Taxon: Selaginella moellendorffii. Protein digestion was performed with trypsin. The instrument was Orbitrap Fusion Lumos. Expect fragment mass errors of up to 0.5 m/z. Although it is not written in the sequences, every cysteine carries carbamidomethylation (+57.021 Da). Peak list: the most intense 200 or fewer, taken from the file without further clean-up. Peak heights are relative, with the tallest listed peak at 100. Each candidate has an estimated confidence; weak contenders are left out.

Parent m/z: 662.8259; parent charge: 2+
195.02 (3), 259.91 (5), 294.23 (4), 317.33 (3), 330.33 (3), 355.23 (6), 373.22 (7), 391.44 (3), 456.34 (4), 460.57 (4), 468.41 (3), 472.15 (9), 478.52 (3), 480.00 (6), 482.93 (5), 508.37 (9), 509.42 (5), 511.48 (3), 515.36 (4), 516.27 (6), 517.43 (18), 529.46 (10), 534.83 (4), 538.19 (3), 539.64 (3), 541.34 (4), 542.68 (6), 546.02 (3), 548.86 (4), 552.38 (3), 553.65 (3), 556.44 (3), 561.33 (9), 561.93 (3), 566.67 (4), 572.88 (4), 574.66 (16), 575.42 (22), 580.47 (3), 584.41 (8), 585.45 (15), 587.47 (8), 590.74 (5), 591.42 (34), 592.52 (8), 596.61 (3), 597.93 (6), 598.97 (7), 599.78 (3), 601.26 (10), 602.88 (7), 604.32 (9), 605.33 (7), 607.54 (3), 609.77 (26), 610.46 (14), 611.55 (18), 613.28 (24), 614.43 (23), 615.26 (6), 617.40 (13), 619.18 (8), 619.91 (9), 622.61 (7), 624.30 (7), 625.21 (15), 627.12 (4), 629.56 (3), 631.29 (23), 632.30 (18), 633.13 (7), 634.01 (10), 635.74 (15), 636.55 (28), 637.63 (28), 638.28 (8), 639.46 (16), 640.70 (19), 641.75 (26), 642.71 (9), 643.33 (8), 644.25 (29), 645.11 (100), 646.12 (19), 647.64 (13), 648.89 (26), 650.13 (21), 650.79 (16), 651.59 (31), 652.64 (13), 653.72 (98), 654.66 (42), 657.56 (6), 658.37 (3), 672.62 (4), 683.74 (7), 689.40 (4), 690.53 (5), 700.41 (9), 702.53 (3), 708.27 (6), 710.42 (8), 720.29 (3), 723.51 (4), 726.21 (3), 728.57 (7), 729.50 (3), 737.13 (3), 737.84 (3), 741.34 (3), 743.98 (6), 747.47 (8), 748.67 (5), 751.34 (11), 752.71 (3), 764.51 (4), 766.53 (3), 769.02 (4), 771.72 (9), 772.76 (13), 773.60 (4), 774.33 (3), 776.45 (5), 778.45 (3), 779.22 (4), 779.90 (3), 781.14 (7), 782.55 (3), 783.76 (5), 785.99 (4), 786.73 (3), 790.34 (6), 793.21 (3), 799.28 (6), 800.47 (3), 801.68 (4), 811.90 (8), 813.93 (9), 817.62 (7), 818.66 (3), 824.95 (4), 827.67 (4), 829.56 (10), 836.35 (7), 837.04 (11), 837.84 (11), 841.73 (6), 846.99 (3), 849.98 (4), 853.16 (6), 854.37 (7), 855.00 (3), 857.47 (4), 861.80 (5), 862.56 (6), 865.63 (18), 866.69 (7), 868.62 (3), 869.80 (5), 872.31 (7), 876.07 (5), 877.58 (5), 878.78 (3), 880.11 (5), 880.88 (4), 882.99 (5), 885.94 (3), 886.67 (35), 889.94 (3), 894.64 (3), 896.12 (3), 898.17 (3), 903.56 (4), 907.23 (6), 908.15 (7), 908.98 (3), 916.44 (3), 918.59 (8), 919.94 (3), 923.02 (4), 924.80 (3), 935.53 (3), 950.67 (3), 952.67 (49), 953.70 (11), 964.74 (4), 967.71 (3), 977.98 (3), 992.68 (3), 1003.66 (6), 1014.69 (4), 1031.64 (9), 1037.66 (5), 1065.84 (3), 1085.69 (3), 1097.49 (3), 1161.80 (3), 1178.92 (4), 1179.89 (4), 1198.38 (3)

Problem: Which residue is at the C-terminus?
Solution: The residue is lysine (K).

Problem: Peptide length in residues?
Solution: 13 residues long.

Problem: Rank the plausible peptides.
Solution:
#1 GTTISNDGATIM[Oxidation]K (0.99)

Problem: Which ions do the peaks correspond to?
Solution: 294.23 y2+ | 508.37 y4+ | 556.44 b6-H2O+ | 636.55 y6+ | 653.72 parent-H2O++ | 689.40 b7+ | 751.34 y7+ | 817.62 b9+ | 818.66 b9+ M+1 | 865.63 y8+ | 866.69 y8+ M+1 | 918.59 b10+ | 952.67 y9+ | 953.70 y9+ M+1 | 1031.64 b11+

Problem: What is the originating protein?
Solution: T-complex protein 1 subunit eta (SELMODRAFT_168086, D8R5K9), residues 57 to 69.

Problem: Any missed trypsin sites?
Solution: No.